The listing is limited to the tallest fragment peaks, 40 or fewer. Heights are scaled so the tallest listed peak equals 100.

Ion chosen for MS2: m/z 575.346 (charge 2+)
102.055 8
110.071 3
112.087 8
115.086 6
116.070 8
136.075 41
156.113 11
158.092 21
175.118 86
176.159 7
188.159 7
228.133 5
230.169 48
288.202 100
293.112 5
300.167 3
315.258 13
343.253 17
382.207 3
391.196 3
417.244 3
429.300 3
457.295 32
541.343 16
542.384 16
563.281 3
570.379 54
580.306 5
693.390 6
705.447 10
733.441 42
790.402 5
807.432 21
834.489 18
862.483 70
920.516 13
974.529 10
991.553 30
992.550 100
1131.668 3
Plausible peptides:
1) [+229.1629]-LNLYELR (99%)
Modifications: a TMT 6/10/11-plex tag on the N-terminus
Protein: Proteasome subunit beta (NEMVEDRAFT_v1g99390, A7S085)
Protein positions: 71-77
Species: Nematostella vectensis
Neutral mass: 1148.677 Da
Peak assignments: imm. E (102.055); imm. R-NH3 (112.087); imm. Y (136.075); y(1)-NH3 (158.092); y(1) (175.118); int NL (228.133); intact tag (230.169); y(2) (288.202); int YE (293.112); a(1) (315.258); b(1) (343.253); int NLY (391.196); y(3) (417.244); a(2) (429.300); b(2) (457.295); a(3) (542.384); y(4)-NH3 (563.281); b(3) (570.379); y(4) (580.306); y(5) (693.390); a(4) (705.447); b(4) (733.441); y(6)-NH3 (790.402); y(6) (807.432); a(5) (834.489); b(5) (862.483)

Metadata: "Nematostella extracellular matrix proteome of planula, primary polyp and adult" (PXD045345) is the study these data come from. The sample material stems from Nematostella vectensis. Conditions of this sample: material: decellularized mesoglea (extracellular matrix). Proteins were digested with trypsin. Note that the instrument was Q Exactive.